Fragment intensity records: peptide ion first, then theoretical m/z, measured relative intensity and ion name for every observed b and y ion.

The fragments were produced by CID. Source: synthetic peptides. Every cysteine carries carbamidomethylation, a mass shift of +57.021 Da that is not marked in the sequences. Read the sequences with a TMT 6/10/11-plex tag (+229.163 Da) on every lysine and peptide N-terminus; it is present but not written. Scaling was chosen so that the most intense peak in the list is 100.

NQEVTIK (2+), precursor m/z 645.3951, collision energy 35
344.2131 29 b1
345.2416 5 y4^2
376.2757 97 y1
409.7629 1 y5^2
472.2717 27 b2
473.7922 9 y6^2
489.3598 29 y2
590.4075 72 y3
601.3143 100 b3
689.4759 59 y4
700.3827 49 b4
801.4304 33 b5
818.5185 31 y5
914.5145 36 b6
946.5771 32 y6

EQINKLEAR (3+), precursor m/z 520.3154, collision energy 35
175.1190 3 y1
246.1561 21 y2
359.2128 2 b1
480.2954 1 y6^2
487.2714 4 b2
488.2827 3 y4
536.3318 11 b5^2
592.8738 11 b6^2
600.3555 5 b3
657.3951 100 b7^2
692.9136 16 b8^2
714.3984 2 b4

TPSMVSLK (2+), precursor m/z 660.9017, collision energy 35
331.2179 36 b1
376.2757 18 y1
489.3598 10 y2
495.7964 3 y7^2
515.3027 3 b3
576.3918 27 y3
646.3431 10 b4
675.4603 12 y4
745.4116 10 b5
806.5007 5 y5
832.4436 8 b6
893.5328 5 y6
945.5276 5 b7
990.5855 100 y7

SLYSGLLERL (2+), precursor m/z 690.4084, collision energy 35
288.2030 18 y2
317.2022 17 b1
417.2456 3 y3
430.2863 18 b2
530.3297 5 y4
532.3110 1 y9^2
593.3496 19 b3
624.8611 100 b9^2
643.4138 4 y5
680.3817 10 b4
700.4352 8 y6
737.4031 20 b5
787.4672 17 y7
850.4872 52 b6
950.5306 31 y8
963.5712 34 b7
1063.6146 21 y9
1092.6139 36 b8

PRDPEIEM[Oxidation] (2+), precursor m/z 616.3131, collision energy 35
295.0958 3 y2
348.2055 2 b4^2
408.1799 4 y3
412.7268 22 b5^2
453.2053 1 y7^2
469.2689 29 b6^2
483.3241 5 b2
533.7902 92 b7^2
537.2225 2 y4
598.3510 100 b3
634.2753 50 y5
695.4038 1 b4
749.3022 2 y6
824.4464 11 b5
937.5305 18 b6
1066.5730 15 b7